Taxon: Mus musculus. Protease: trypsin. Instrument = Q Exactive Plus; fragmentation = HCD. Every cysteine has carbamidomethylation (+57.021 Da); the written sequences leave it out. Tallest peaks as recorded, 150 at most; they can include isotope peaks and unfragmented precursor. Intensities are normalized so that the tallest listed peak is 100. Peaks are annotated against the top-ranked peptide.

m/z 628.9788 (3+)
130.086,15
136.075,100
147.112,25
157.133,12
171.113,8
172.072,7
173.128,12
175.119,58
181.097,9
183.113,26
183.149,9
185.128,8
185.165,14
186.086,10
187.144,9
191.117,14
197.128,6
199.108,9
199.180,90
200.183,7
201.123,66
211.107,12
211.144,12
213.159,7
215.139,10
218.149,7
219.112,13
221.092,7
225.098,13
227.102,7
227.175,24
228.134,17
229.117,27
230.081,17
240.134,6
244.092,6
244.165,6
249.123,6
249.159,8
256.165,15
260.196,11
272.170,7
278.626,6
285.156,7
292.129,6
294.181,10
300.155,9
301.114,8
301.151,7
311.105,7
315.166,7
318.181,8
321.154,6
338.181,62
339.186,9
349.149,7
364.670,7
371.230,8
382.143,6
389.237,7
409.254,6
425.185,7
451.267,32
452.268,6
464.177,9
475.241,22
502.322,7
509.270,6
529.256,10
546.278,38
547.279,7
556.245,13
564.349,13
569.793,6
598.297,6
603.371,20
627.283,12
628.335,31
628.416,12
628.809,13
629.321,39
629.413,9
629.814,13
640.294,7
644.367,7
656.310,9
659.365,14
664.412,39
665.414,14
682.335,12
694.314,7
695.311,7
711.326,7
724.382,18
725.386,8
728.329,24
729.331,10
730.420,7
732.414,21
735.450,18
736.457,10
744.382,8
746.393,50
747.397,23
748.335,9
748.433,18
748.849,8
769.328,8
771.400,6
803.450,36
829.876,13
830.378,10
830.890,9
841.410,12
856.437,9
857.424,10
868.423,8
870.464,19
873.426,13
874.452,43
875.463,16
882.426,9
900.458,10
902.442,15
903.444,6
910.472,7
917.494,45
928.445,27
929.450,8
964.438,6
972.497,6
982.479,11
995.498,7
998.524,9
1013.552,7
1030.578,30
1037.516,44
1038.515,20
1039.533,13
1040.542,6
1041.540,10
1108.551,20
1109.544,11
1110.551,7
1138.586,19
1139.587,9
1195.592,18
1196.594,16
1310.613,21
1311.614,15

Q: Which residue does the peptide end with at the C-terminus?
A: It is arginine (R).

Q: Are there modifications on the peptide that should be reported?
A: No, nothing to report.

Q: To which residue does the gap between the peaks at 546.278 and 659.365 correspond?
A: Subtraction gives 113.087, which matches the residue mass of leucine or isoleucine (L/I) (113.084).

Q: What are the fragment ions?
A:
175.119 y1 +R
338.181 y2 +Y
475.241 y3 +H
546.278 y4 +A
659.365 y5 +I
746.393 y6 +S
874.452 y7 +Q
1037.516 y8 +Y
1108.551 y9 +A
1195.592 y10 +S
598.297 y10(2+)
1310.613 y11 +D
829.876 y14(2+) +YGQ
227.175 b2 +LI
321.154 y2-17
529.256 y4-17
856.437 y7-18
857.424 y7-17
711.326 y12-17(2+)
199.180 a2
301.114 internal GQD
349.149 internal YGQ
464.177 internal YGQD
136.075 Y immonium
200.183 a2 M+1
339.186 y2 M+1
547.279 y4 M+1
747.397 y6 M+1
830.378 y14(2+) M+1
875.463 y7 M+1
1038.515 y8 M+1
1196.594 y10 M+1
1311.614 y11 M+1

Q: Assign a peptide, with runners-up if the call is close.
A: LIYGQDSAYQSIAHYR, probability 0.99

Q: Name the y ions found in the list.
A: y1, y2, y3, y4, y5, y6, y7, y8, y9, y10, y11 and y14.